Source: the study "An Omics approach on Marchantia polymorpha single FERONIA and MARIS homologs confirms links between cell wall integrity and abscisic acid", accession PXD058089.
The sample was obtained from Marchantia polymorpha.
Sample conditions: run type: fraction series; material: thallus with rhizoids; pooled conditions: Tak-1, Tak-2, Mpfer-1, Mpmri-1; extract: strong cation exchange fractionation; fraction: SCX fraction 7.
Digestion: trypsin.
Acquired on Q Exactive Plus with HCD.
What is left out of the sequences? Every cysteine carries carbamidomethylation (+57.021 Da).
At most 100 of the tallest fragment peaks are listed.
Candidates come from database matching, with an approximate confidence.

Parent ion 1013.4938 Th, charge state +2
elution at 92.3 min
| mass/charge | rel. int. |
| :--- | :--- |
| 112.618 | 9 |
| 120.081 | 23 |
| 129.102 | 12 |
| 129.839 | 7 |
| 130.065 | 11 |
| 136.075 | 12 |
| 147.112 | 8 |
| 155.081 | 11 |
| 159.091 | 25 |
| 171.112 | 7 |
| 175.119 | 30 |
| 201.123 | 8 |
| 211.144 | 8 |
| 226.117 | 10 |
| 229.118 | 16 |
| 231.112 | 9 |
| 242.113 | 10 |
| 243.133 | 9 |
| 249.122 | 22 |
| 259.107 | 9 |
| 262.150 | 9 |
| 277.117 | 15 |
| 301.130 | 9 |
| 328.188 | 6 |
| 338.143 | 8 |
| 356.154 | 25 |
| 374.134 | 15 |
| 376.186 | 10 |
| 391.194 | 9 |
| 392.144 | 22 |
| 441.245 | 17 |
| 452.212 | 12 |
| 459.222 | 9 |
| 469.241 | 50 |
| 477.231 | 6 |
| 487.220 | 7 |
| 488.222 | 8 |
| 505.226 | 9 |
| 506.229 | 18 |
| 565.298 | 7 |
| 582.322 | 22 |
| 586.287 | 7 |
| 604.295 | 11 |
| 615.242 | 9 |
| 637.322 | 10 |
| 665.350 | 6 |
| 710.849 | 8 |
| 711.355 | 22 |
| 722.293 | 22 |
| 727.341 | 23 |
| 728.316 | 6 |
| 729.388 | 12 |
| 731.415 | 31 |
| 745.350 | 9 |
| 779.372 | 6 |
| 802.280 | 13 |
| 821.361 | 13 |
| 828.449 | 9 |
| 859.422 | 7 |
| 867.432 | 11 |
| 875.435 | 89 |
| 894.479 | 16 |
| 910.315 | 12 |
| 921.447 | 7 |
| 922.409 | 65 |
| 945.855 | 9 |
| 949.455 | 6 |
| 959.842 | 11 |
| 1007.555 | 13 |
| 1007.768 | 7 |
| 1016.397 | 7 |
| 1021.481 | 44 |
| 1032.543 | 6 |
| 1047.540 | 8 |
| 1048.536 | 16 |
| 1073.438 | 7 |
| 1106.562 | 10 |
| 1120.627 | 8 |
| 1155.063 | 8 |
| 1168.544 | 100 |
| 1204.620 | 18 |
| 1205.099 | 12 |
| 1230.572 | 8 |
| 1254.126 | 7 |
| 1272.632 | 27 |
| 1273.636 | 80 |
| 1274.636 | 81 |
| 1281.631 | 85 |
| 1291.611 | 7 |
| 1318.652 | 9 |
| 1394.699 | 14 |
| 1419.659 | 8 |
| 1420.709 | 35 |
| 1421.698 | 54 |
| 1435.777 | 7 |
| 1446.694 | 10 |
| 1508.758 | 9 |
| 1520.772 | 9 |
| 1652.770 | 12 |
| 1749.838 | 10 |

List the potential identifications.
{"EFPGSNIIFVTVTDDESR": "firm"}

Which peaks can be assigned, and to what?
  1168.544 y10
  875.435 y16²⁺
  1281.631 y11
  922.409 y8
  469.241 int(PGSNI)
  1021.481 y9
  175.119 y1
  356.154 int(PGSN)
  727.341 b7-H2O
  120.081 immonium F
  722.293 y6
  249.122 a2
  582.322 int(PGSNII)
  277.117 b2
  821.361 y7
  242.113 int(PGS)
  1508.758 y13
  1520.772 b14
  745.350 b7
  259.107 b2-H2O
  391.194 y3
  615.242 b6-NH3
  262.150 y2

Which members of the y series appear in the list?
y1, y2, y3, y6, y7, y8, y9, y10, y11, y13 and y16.